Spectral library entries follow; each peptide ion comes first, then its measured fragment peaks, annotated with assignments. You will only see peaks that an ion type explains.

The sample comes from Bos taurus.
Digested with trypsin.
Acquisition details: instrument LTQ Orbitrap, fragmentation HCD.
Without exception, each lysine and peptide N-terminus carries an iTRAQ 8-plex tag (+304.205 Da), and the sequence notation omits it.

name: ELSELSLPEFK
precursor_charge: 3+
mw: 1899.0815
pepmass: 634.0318
mz_values: [173.13, 183.11, 189.09, 199.11, 201.12, 217.08, 227.10, 299.69, 305.21, 374.17, 403.74, 406.26, 412.74, 434.25, 451.31, 469.29, 519.34, 547.34, 598.38, 606.38, 616.36, 709.41, 727.43, 735.42, 745.40, 763.41, 806.46, 824.48, 848.50, 858.48, 876.49, 935.53, 937.56, 945.52, 963.53, 1024.59, 1048.62, 1058.60, 1076.61]
intensity_values: [3, 7, 1, 25, 4, 5, 34, 1, 10, 6, 4, 2, 44, 43, 37, 2, 4, 35, 64, 3, 19, 7, 26, 8, 13, 78, 2, 100, 4, 2, 30, 6, 3, 99, 41, 2, 3, 16, 7]
assignment: ["int LS-CO", "int LS-H2O", "int SE-CO", "int PE-CO", "int LS", "int SE", "int PE", "y2^2", "tag ion", "int PEF", "y4-H2O^2", "a1", "y4^2", "b1", "y1", "y5^2", "a2", "b2", "y2", "a3", "b3-H2O", "y3-H2O", "y3", "a4", "b4-H2O", "b4", "y4-H2O", "y4", "a5", "b5-H2O", "b5", "a6", "y5", "b6-H2O", "b6", "y6", "a7", "b7-H2O", "b7"]
Match confidence: 99%

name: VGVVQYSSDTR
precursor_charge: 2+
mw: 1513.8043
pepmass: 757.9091
mz_values: [136.08, 158.09, 175.12, 259.14, 276.17, 305.21, 376.28, 404.28, 433.31, 461.30, 560.37, 565.26, 659.44, 728.31, 787.50, 856.38, 955.45, 1054.53, 1111.54, 1239.64]
intensity_values: [4, 5, 21, 4, 100, 14, 13, 37, 11, 22, 19, 4, 5, 4, 9, 12, 19, 4, 57, 5]
assignment: ["immonium Y", "y1-NH3", "y1", "y2-NH3", "y2", "tag ion", "a1", "b1", "a2", "b2", "b3", "y5", "b4", "y6", "b5", "y7", "y8", "y9", "y10", "b9"]
Match confidence: 99%